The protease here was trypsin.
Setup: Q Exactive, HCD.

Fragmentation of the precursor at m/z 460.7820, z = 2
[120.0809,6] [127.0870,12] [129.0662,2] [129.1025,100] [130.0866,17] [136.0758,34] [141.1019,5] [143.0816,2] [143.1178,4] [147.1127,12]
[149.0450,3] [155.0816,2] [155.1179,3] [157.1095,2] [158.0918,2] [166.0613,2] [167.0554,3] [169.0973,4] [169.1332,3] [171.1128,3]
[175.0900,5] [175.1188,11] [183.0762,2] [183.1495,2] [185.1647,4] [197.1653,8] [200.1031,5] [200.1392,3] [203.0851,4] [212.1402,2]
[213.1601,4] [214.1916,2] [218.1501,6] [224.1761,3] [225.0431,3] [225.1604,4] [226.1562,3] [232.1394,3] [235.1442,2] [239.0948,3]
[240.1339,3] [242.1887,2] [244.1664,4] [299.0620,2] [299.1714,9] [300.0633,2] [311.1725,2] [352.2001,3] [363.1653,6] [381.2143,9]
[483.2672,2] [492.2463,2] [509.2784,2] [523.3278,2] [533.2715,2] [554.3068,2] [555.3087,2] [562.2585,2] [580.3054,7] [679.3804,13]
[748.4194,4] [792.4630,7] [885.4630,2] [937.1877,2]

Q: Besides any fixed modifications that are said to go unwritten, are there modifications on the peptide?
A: No modifications to list.

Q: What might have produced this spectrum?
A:
* KLVAQYAK (99%)

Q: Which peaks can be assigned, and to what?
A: 129.1025 y1-18, 130.0866 y1-17, 136.0758 Imm-Y, 147.1127 y1, 200.1392 y2-18, 214.1916 a2, 218.1501 y2, 224.1761 b2-18, 225.1604 b2-17, 242.1887 b2, 299.1714 internal-VAQ, 363.1653 internal-AQY, 381.2143 y3, 492.2463 y4-17, 509.2784 y4, 523.3278 b5-17, 580.3054 y5, 679.3804 y6, 792.4630 y7

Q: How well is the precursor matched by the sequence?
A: Calc. m/z 460.7818, error +0.4 ppm.

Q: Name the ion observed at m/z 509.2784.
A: For m/z 509.2784, the assignment is y4: the last 4 residues (QYAK), charge 1+.

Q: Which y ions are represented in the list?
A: y1, y2, y3, y4, y5, y6 and y7.

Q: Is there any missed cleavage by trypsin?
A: Yes, 1: after K1.